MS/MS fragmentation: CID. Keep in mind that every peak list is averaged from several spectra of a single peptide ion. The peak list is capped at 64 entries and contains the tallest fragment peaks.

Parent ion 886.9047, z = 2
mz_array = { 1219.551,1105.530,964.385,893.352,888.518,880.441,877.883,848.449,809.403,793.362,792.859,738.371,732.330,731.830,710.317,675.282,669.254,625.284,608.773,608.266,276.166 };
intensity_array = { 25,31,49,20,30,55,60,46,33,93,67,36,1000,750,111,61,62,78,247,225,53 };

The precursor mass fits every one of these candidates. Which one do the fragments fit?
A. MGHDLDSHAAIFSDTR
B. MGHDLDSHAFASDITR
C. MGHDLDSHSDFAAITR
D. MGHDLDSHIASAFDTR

Option A: MGHDLDSHAAIFSDTR.

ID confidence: 99%
Assigned peaks:
- 608.266: y5-NH3
- 793.362: y14(2+) iso1
- 625.284: y5
- 792.859: y14(2+)
- 669.254: b6
- 877.883: precursor-H2O(2+)
- 880.441: y8
- 276.166: y2
- 964.385: b9
- 738.371: y6
- 809.403: y7
- 1219.551: y11
- 893.352: b8